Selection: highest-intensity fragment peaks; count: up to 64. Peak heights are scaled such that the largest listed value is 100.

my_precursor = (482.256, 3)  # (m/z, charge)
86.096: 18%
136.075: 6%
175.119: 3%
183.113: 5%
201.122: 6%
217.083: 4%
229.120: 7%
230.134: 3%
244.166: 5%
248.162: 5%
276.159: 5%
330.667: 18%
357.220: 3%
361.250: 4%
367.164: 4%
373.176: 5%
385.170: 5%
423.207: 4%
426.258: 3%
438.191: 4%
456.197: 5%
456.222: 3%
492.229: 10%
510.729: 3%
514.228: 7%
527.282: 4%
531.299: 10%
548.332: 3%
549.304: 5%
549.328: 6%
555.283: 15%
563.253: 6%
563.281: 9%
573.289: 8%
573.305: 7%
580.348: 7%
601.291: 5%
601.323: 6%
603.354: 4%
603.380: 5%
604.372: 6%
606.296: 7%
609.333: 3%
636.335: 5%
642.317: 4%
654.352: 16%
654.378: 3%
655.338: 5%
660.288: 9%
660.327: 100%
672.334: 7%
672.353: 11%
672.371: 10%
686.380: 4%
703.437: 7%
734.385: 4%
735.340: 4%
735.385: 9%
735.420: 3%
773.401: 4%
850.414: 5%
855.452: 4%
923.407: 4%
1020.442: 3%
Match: VTVDTGVIPASEEK
Posterior probability: 90%
Mods: none
Calculated monoisotopic mass: 1443.7457 Da
Matched intensity: 48%
Bonds covered: 6 of 13
Protein: Eukaryotic translation initiation factor 5B (EIF5B, O60841)
Residues: 285-298
Precursor neutral mass: 1443.746 Da
Ions assigned: y2 (276.159); y4 (492.229); y6 (660.327); y6²⁺ (330.667); y7 (773.401); b2 (201.122); b6 (573.289); b7 (672.353); y6-H2O (642.317); y8-NH3 (855.452); b2-H2O (183.113); b6-H2O (555.283); b7-H2O (654.352); int DT (217.083); int PASE (385.170); Imm-L/I (86.096)

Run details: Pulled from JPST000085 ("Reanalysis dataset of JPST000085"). This one is from Homo sapiens. Conditions of this sample: strain: 585A1 induced pluripotent stem cell line; material: cells. Enzyme used for proteolysis: trypsin. Tandem mass spectra were obtained on TripleTOF 5600.